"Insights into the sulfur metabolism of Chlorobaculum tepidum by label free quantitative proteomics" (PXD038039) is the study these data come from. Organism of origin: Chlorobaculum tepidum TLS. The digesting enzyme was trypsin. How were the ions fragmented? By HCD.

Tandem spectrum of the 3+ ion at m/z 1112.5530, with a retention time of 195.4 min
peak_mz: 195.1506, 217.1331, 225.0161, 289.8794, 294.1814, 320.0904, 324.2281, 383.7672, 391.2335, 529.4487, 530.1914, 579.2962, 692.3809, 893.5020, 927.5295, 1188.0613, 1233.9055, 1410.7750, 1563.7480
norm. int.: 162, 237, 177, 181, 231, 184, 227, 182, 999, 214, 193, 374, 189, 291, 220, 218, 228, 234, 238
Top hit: INGM[+15.9949]DISFVTSAKTDEEAYELLSLLGMPFK [60%] or something else [40%]
Explained peaks: [(391.23, "y_3"), (579.30, "y_5"), (1410.78, "y_12"), (294.18, "y_2"), (530.19, "b_5-17"), (692.38, "y_6"), (320.09, "internal GM[+15.9949]D")]